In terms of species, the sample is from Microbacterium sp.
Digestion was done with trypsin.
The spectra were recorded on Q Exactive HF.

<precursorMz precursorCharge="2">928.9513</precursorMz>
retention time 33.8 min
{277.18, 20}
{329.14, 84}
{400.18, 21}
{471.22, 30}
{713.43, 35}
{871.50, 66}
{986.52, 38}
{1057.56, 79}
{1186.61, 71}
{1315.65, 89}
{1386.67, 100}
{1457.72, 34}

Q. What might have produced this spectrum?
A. AEQAAAEEADSAPKIEAR
Confidence in the match: very high, 99%

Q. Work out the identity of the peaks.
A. 1386.67 -> y13; 1315.65 -> y12; 329.14 -> b3; 1057.56 -> y10; 1186.61 -> y11; 871.50 -> y8; 986.52 -> y9; 713.43 -> y6; 1457.72 -> y14; 471.22 -> b5; 400.18 -> b4